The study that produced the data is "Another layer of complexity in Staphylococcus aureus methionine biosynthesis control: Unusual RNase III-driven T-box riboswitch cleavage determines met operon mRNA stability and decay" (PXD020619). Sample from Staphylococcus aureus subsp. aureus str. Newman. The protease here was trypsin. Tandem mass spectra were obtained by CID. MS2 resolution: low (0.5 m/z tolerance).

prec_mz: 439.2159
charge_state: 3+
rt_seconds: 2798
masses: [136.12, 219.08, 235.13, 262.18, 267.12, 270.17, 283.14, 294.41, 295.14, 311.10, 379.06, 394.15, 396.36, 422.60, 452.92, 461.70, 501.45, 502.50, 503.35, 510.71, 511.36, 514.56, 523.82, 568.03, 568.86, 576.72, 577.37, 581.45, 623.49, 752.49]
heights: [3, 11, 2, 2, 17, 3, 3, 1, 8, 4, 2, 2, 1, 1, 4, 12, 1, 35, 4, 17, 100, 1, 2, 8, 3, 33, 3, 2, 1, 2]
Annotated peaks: 267.12 = a2, 270.17 = y2, 295.14 = b2, 394.15 = b3, 452.92 = y7-H2O^2, 461.70 = y7^2, 502.50 = y8-H2O^2, 511.36 = y8^2, 568.03 = y9-H2O^2, 576.72 = y9^2, 581.45 = b9^2
Candidate sequences:
1. YMVIR[Label:13C(6)15N(4)]EDEDK[Label:13C(6)15N(2)]	0.99
Modifications: a heavy SILAC label on R5 and a heavy SILAC label on K10 | Formula: C43[13C]12H88N8[15N]6O20S | Calculated monoisotopic mass: 1314.6245 Da | Intensity explained: 78% | Cleavages seen: 5 of 9 | Protein: Small ribosomal subunit protein bS6 (rpsF, A6QE47) | Species: Staphylococcus aureus | Neutral mass: 1314.626 Da